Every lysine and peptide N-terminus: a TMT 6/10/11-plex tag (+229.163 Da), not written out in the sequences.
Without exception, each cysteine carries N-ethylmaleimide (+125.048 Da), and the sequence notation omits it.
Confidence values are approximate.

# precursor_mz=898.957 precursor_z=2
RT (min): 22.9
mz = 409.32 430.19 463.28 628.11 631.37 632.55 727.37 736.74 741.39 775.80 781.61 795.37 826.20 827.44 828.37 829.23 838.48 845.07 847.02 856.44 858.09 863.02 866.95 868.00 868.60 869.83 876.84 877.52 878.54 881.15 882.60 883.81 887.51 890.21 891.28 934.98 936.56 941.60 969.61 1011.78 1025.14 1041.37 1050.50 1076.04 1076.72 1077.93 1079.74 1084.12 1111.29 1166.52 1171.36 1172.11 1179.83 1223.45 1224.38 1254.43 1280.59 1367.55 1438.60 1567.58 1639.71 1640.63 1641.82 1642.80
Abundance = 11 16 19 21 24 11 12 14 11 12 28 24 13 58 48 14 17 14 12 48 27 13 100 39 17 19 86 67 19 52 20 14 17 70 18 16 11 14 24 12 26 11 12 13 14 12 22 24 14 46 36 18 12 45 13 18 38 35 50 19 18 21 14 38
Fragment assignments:
- 409.32: y3 +FSR
- 741.39: y7
- 828.37: y8 +S
- 941.60: y9 +L
- 1166.52: y11 +PQ
- 1223.45: y12 +G
- 1280.59: y13 +G
- 1367.55: y14 +S
- 1438.60: y15 +A
- 430.19: b2 +EA
- 631.37: b5 +SGG
- 856.44: b7 +PQ
- 969.61: b8 +L
- 838.48: b7-H2O
- 890.21: parent-H2O²⁺
- 632.55: b5+i
- 829.23: y8+i
- 1224.38: y12+i
Best hit: EASGGPQLSSSASFSR
How sure: 0.99
Calculated mass: 1795.8903 Da; Explained intensity: 32%; Backbone bonds with an ion: 9 of 15; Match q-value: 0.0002; Protein: Phosphatidylglycerophosphatase and protein-tyrosine phosphatase 1 (Ptpmt1, Q3U926); Protein positions: 23-38; Taxon: Mus musculus; Neutral mass: 1795.899 Da; Order not shown by the fragments: P6-Q7, S10-S13, F14-R16

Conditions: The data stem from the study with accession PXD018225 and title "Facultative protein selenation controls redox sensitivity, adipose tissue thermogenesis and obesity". This sample is of Mus musculus origin. Protein cleavage by trypsin. The instrument in this experiment was LTQ Orbitrap Velos; ions were fragmented by CID. Expect fragment mass errors of up to 0.5 m/z.